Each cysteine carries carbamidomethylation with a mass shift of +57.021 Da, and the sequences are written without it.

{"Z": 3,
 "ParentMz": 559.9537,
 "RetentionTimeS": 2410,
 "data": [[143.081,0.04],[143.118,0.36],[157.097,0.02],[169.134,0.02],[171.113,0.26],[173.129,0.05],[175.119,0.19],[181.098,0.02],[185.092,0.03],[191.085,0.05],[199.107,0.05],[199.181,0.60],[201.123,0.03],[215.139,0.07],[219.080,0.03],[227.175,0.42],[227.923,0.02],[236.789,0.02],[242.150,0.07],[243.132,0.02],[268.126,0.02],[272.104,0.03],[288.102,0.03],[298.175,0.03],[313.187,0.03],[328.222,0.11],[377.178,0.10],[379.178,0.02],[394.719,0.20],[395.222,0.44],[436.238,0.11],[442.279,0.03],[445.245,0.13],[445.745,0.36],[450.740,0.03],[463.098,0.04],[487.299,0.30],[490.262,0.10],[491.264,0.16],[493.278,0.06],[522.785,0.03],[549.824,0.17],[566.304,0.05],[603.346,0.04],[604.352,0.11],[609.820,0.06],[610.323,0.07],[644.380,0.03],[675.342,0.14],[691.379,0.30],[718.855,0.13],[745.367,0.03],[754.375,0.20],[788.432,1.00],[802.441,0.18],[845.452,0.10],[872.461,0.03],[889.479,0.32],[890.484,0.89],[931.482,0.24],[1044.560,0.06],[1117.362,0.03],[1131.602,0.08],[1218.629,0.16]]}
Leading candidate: GLASMSSLEDSLPSKR [0.99]
Bond coverage: 10 of 15; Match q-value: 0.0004; Neutral mass: 1676.839 Da; Residues the ladder does not order: G1-L2, D10-L12, P13-K15
Ion assignments:
- y1, 175.12
- y4, 487.30
- y7, 802.44
- y8, 931.48
- y9, 1044.56
- y9^2, 522.79
- y10, 1131.60
- y10^2, 566.30
- y11, 1218.63
- y11^2, 609.82
- y12^2, 675.34
- y13^2, 718.86
- y14^2, 754.38
- b2, 171.11
- b3, 242.15
- y14-H2O^2, 745.37
- a2, 143.12
- internal SLP, 298.18
- internal PSK, 313.19
- y11^2 iso1, 610.32

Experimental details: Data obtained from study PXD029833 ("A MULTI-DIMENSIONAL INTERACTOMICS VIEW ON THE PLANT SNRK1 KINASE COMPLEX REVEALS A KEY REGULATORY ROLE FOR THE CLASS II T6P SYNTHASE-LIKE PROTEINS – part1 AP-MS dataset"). Origin (species): Arabidopsis thaliana. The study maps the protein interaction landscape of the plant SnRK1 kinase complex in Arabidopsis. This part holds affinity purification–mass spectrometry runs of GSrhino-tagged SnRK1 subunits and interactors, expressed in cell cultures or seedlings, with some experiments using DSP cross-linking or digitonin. The sample was digested using trypsin.